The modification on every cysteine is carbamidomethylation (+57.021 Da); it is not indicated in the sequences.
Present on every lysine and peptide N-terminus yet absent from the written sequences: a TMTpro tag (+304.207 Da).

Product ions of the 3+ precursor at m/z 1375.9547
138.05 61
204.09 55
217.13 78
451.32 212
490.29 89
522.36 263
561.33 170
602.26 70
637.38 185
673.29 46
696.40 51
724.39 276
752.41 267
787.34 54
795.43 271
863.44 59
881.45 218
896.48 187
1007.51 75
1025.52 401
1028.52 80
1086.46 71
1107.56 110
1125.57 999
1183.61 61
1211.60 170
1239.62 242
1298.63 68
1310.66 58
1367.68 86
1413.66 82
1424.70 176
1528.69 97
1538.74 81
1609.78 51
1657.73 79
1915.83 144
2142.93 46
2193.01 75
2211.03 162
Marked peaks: y7 = 1125.57, b7 = 1025.52, b4 = 724.39, b5 = 795.43, y4 = 752.41, y2 = 522.36, y8 = 1239.62, y5 = 881.45, y1 = 451.32, b6 = 896.48, y3 = 637.38, y11 = 1424.70, b3 = 561.33, b8 = 1211.60, y19 = 2211.03, b15 = 1915.83, y7-H2O = 1107.56, b11 = 1528.69, b2 = 490.29, y10 = 1367.68, b10 = 1413.66, y12 = 1538.74, y6 = 1028.52, b12 = 1657.73, b7-H2O = 1007.51, y19-H2O = 2193.01, int(PFGGNE) = 602.26, b9 = 1298.63, a8 = 1183.61, y5-H2O = 863.44, y9 = 1310.66, a4 = 696.40, y13 = 1609.78, b17-NH3 = 2142.93
Leading candidate: GQAYATEWSDDESGNPFGGNEANGGANPFEDDAK
Est. probability: 99%
Chemical formula: C164[13C]14H255N43[15N]4O66
Species: Rattus norvegicus
Residues the ladder does not order: G1-Q2, S13-N15, P16-E21

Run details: Organism of origin: Rattus norvegicus. Conditions of this sample: material: hippocampus; time: aged (70 weeks old at start); tmt mix: ethanol gavage and water gavage rats; fraction: 10. Proteolysis: trypsin. Run on Q Exactive HF.